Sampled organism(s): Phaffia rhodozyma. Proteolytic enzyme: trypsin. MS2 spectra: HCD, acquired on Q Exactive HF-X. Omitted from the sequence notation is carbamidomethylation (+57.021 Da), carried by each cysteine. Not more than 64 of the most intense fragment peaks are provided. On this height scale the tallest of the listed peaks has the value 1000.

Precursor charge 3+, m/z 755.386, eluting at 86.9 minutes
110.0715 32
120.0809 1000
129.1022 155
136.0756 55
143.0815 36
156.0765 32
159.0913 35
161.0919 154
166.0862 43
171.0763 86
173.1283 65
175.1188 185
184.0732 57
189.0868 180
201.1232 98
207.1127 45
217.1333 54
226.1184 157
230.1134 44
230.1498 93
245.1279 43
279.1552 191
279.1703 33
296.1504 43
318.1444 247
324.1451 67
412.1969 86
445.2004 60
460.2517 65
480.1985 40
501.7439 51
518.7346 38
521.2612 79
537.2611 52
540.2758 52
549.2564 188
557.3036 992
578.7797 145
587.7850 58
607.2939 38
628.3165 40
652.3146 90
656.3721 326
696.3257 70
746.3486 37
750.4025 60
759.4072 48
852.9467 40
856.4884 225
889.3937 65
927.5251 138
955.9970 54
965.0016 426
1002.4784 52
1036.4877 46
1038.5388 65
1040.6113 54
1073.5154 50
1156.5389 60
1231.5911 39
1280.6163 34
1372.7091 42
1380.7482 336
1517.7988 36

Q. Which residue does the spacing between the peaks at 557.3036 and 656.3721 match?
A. The gap comes to 99.0685. The residue that fits is valine (V), residue mass 99.0684.

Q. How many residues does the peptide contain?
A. It has 20 residues.

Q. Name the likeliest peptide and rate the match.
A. TSFPQWHPQDLATVVPGLDR
Conf.: high
Next best: none

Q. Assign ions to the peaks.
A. 110.0715: immonium H, 120.0809: immonium F, 159.0913: immonium W, 161.0919: a2, 171.0763: b2-H2O, 173.1283: internal TV-CO, 175.1188: y1, 189.0868: b2, 201.1232: internal TV, 217.1333: internal FP-CO, 226.1184: internal PQ, 245.1279: internal FP, 279.1552: y5^2, 296.1504: internal WH-CO, 318.1444: b3-H2O, 324.1451: internal WH, 412.1969: internal PQW, 460.2517: y4, 540.2758: y5-NH3, 549.2564: internal PQWH, 557.3036: y5, 656.3721: y6, 696.3257: b12-NH3^2, 746.3486: b13-H2O^2, 750.4025: y14-H2O^2, 759.4072: y14^2, 856.4884: y8, 927.5251: y9, 955.9970: y17-H2O^2, 965.0016: y17^2, 1038.5388: y18^2, 1040.6113: y10, 1380.7482: y13, 1517.7988: y14

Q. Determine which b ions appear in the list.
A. b2.

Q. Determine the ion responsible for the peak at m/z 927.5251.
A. For m/z 927.5251, the assignment is y9: the last 9 residues (ATVVPGLDR), charge 1+.

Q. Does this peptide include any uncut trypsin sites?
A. None present.

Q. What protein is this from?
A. Cyclin-dependent kinase 1 (A0A0F7SUX0), residues 241 to 260.